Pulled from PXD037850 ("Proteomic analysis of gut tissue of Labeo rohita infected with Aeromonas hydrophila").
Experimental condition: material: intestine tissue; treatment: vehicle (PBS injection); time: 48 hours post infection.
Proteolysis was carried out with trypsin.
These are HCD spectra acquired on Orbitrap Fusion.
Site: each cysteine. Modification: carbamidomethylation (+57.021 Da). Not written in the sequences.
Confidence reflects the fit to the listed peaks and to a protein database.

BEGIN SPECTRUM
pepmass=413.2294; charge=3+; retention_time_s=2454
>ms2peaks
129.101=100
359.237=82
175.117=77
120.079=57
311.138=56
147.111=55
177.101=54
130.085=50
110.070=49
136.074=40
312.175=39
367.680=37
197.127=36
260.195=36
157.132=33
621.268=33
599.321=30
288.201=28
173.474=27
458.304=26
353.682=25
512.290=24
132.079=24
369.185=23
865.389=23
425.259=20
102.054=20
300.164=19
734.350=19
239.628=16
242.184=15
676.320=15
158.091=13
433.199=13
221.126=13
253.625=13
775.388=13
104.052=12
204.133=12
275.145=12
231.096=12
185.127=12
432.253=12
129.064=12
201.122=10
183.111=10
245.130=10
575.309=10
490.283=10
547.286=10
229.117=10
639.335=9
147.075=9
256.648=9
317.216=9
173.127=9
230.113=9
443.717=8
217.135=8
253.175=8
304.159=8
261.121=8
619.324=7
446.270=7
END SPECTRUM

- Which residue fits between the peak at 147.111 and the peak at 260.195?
  Here the gap is 113.084, a match for leucine or isoleucine (L/I) with its residue mass of 113.084.

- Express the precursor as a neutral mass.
  Computed: 1236.666 Da. Method: (m/z − 1.00728) × 3.

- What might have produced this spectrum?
  RPDHDIMLLK
Estimated confidence: 99%
Also possible: none found

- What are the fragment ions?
  104.05 (imm. M) | 110.07 (imm. H) | 129.10 (y1-H2O) | 130.09 (y1-NH3) | 147.11 (y1) | 242.18 (y2-H2O) | 253.63 (b4(2+)) | 260.20 (y2) | 311.14 (b5(2+)) | 367.68 (b6(2+)) | 369.19 (b3) | 433.20 (b7(2+)) | 621.27 (b5) | 734.35 (b6) | 865.39 (b7)

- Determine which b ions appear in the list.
  b3, b4, b5, b6 and b7.

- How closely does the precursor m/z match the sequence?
  From the calculated m/z, 413.2289, an error of +1.2 ppm follows.